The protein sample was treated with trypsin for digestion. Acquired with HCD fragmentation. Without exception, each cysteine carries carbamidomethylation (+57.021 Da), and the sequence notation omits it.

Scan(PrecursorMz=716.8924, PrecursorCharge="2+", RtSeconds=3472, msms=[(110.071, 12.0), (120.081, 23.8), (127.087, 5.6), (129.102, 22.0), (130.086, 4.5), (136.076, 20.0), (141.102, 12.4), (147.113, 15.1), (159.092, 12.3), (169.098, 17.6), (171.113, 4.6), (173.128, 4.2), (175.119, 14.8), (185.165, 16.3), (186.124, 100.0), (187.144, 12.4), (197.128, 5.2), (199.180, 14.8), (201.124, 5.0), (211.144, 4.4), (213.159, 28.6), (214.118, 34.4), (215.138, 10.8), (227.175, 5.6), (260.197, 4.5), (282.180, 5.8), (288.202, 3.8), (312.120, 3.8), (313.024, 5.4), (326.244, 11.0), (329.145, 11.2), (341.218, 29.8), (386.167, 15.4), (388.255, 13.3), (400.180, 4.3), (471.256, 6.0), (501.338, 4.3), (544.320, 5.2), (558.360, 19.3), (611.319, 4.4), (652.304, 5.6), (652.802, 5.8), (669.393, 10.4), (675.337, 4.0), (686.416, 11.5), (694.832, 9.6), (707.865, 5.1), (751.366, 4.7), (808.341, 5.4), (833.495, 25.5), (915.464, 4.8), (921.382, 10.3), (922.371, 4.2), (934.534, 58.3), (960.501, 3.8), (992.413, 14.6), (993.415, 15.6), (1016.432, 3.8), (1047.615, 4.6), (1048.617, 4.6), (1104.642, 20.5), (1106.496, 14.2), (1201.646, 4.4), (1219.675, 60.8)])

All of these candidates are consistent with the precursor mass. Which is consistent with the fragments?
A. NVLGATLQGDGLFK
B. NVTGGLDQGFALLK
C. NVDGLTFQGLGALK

C, peptide NVDGLTFQGLGALK. Ion matches (b and y): 4 for A, 4 for B and 14 for C.

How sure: 0.99
Labelled peaks: 186.12 a2, 1219.68 y12, 934.53 y9, 214.12 b2, 833.50 y8, 120.08 Imm-F, 129.10 y1-H2O, 1104.64 y11, 558.36 y6, 386.17 b4, 147.11 y1, 388.26 y4, 187.14 internal LT-CO, 686.42 y7, 329.15 b3, 215.14 internal LT, 669.39 y7-NH3, 197.13 internal LT-H2O, 171.11 internal GL, 1048.62 y10 isotope, 1047.62 y10, 260.20 y2, 130.09 y1-NH3, 1201.65 y12-H2O, 501.34 y5, 312.12 b3-NH3